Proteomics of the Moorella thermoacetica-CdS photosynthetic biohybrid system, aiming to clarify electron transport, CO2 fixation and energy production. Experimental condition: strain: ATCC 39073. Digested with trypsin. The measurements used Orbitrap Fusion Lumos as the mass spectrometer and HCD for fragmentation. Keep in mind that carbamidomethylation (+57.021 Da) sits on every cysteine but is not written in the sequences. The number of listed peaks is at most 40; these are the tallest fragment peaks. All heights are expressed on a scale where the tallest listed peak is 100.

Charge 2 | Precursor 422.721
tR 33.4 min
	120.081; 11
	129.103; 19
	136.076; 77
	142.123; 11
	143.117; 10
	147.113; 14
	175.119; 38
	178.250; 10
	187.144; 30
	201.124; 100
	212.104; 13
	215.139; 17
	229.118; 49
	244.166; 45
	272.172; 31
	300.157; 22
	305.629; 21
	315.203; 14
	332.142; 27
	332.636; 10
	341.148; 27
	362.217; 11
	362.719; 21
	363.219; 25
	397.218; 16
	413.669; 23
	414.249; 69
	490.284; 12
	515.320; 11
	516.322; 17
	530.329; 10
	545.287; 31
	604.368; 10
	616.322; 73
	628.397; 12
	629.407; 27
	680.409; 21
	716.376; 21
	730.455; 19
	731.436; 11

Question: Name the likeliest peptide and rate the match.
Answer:
* DLAMPAAR, 99%

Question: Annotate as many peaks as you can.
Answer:
mz,ion
201.124,a2
616.322,y6
414.249,y4
229.118,b2
175.119,y1
545.287,y5
300.157,b3
397.218,y4-NH3